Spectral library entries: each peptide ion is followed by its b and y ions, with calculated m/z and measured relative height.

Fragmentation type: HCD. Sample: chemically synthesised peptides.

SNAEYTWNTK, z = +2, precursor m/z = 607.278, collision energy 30
147.11 | 60 [y1+]; 202.08 | 919 [b2+]; 248.16 | 90 [y2+]; 273.12 | 370 [b3+]; 362.20 | 270 [y3+]; 402.16 | 120 [b4+]
548.28 | 280 [y4+]; 649.33 | 509 [y5+]; 666.27 | 40 [b6+]; 812.39 | 999 [y6+]; 941.44 | 470 [y7+]; 1012.47 | 589 [y8+]

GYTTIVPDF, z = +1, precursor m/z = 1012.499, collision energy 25
221.09 | 25 [b2+]; 281.11 | 37 [y2+]; 322.14 | 74 [b3+]; 378.17 | 999 [y3+]; 423.19 | 197 [b4+]; 477.23 | 703 [y4+]
536.27 | 789 [b5+]; 590.32 | 123 [y5+]; 635.34 | 703 [b6+]; 732.39 | 25 [b7+]

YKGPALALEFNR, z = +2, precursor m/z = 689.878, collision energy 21
292.17 | 519 [b2+]; 349.19 | 80 [b3+]; 436.23 | 60 [y3+]; 544.30 | 120 [y10++]; 565.27 | 60 [y4+]; 608.35 | 100 [y11++]
630.36 | 140 [b6+]; 678.36 | 120 [y5+]; 701.40 | 60 [b7+]; 749.39 | 240 [y6+]; 814.48 | 20 [b8+]; 862.48 | 60 [y7+]
943.52 | 60 [b9+]; 1030.57 | 180 [y9+]; 1087.59 | 999 [y10+]

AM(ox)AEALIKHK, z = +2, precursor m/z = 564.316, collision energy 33
147.11 | 200 [y1+]; 219.08 | 579 [b2+]; 284.17 | 569 [y2+]; 290.12 | 220 [b3+]; 412.27 | 310 [y3+]; 419.16 | 100 [b4+]
455.28 | 170 [y8++]; 490.20 | 70 [b5+]; 525.35 | 230 [y4+]; 528.80 | 180 [y9++]; 603.28 | 100 [b6+]; 638.43 | 210 [y5+]
709.47 | 450 [y6+]; 716.36 | 40 [b7+]; 838.51 | 350 [y7+]; 909.55 | 999 [y8+]

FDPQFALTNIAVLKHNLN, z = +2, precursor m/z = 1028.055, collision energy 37
133.06 | 49 [y1+]; 246.14 | 25 [y2+]; 263.10 | 271 [b2+]; 360.16 | 62 [b3+]; 360.19 | 37 [y3+]; 488.21 | 345 [b4+]
497.25 | 999 [y4+]; 625.34 | 703 [y5+]; 635.28 | 284 [b5+]; 706.32 | 222 [b6+]; 738.43 | 407 [y6+]; 819.40 | 99 [b7+]
837.49 | 173 [y7+]; 908.53 | 308 [y8+]; 1021.62 | 111 [y9+]; 1135.66 | 136 [y10+]; 1236.71 | 173 [y11+]; 1349.79 | 99 [y12+]
1420.83 | 136 [y13+]; 1567.90 | 49 [y14+]

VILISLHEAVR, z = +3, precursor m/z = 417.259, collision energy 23
213.16 | 140 [b2+]; 306.17 | 30 [y5++]; 326.24 | 10 [b3+]; 345.22 | 10 [y3+]; 362.71 | 20 [y6++]; 406.22 | 170 [y7++]
462.77 | 200 [y8++]; 474.27 | 30 [y4+]; 519.31 | 999 [y9++]; 575.85 | 140 [y10++]; 611.33 | 70 [y5+]; 724.41 | 20 [y6+]
811.44 | 150 [y7+]; 924.53 | 20 [y8+]